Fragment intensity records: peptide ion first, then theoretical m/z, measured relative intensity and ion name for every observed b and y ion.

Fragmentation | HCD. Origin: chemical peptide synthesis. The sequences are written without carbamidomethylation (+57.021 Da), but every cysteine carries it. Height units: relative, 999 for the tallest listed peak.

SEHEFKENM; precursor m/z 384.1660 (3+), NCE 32
150.0583   549 y1
217.0819   213 b2
354.1408   695 b3
444.1983   103 b7^2
467.7080   206 y7^2
483.1834   999 b4
521.2388   85 y4
630.2518   474 b5
887.3893   91 b7

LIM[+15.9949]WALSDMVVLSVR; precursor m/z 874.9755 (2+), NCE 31
175.1190   132 y1
227.1754   242 b2
274.1874   30 y2
361.2194   192 y3
374.2108   626 b3
474.3035   146 y4
560.2901   52 b4
573.3719   150 y5
631.3272   207 b5
672.4403   114 y6
744.4113   37 b6
761.8915   29 y13^2
803.4808   280 y7
918.5077   371 y8
1005.5397   985 y9
1118.6238   999 y10
1189.6609   806 y11
1375.7402   662 y12
1522.7756   34 y13

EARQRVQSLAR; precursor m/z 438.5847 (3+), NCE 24
175.1190   575 y1
201.0870   205 b2
246.1561   124 y2
321.1775   102 b5^2
357.1881   105 b3
415.2538   186 y7^2
446.2722   415 y4
478.2570   122 b8^2
479.2831   419 y8^2
534.7991   175 b9^2
570.3176   999 b10^2
574.3307   266 y5
673.3992   190 y6

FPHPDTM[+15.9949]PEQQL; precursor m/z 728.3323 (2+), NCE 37
132.1019   169 y1
260.1605   152 y2
382.1874   471 b3
421.6787   185 b7^2
534.7264   50 b9^2
594.2671   103 b5
614.3144   133 y5
695.3148   250 b6
761.3498   58 y6
842.3502   999 b7
1068.4456   233 b9
1196.5040   83 b10

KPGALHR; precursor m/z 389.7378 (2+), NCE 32
175.1190   257 y1
226.1550   37 b2
312.1779   44 y2
325.6903   272 y6^2
425.2619   61 y3
496.2990   58 y4
553.3205   452 y5
650.3733   999 y6

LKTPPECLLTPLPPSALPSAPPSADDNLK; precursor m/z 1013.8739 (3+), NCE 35
147.1128   79 y1
242.1863   87 b2
260.1969   53 y2
343.2340   40 b3
374.2398   115 y3
430.2114   63 y8^2
478.7378   211 y9^2
489.2667   128 y4
604.2937   118 y5
675.3308   88 y6
762.3629   97 y7
826.4128   23 b7
838.9282   56 y17^2
859.4156   349 y8
956.4683   999 y9
1027.5055   103 y10
1052.5809   49 b9
1114.5375   85 y11
1153.6285   82 b10
1211.5902   305 y12
1363.7654   111 b12

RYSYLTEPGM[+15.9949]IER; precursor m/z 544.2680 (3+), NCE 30
175.1190   138 y1
304.1616   95 y2
359.6812   999 y6^2
392.7030   55 b6^2
407.2037   56 b3
417.2456   88 y3
564.2810   67 y4
570.2671   588 b4
621.3025   234 y5
683.3511   400 b5
718.3552   975 y6
784.3988   260 b6
847.3978   65 y7
913.4414   475 b7
948.4455   57 y8
1067.5156   20 b9

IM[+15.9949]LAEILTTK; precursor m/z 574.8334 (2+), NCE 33
147.1128   319 y1
248.1605   144 y2
261.1267   653 b2
349.2082   297 y3
374.2108   155 b3
445.2479   49 b4
462.2922   165 y4
518.2914   104 y9^2
704.4189   166 y6
775.4560   506 y7
888.5400   999 y8
1035.5754   191 y9

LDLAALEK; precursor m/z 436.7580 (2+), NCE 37
147.1128   949 y1
229.1183   999 b2
276.1554   666 y2
389.2395   374 y3
460.2766   474 y4
531.3137   502 y5
644.3978   490 y6
759.4247   344 y7

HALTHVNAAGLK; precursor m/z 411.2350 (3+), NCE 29
147.1128   783 y1
159.1128   93 y3^2
209.1033   310 b2
260.1969   86 y2
280.6506   568 b5^2
317.2183   86 y3
322.1874   94 b3
330.1848   117 b6^2
388.2554   120 y4
405.2350   316 y8^2
422.7249   497 b8^2
423.2350   266 b4
455.7589   94 y9^2
458.2434   261 b9^2
459.2926   224 y5
486.7541   999 b10^2
512.3009   219 y10^2
543.2961   107 b11^2
547.8195   250 y11^2
560.2939   277 b5
573.3355   601 y6
659.3624   109 b6
672.4039   421 y7
972.5010   167 b10

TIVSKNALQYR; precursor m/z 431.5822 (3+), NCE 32
175.1190   111 y1
215.1390   226 b2
338.1823   110 y2
446.7536   273 y7^2
466.2408   287 y3
490.2696   308 y8^2
539.8038   233 y9^2
579.3250   276 y4
596.3458   29 y10^2
650.3621   461 y5
714.4145   8 b7
764.4050   999 y6
892.4999   159 y7
979.5320   157 y8

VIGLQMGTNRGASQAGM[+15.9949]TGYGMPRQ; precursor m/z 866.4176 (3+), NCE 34
147.0764   999 y1
213.1598   397 b2
270.1812   770 b3
400.2303   196 y3
588.2922   377 y5
751.3556   207 y6
808.3770   444 y7
909.4247   305 y8
978.4442   234 y19^2
1107.9937   202 y21^2
1193.0465   317 y23^2

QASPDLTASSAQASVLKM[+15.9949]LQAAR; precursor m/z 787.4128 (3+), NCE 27
200.1030   351 b2
287.1350   204 b3
612.2988   65 b6
788.9274   236 y15^2
824.4460   643 y16^2
833.4662   74 y7
874.9698   934 y17^2
931.5118   192 y18^2
946.5502   87 y8
1037.5516   999 y20^2
1081.0677   595 y21^2
1116.5863   75 y22^2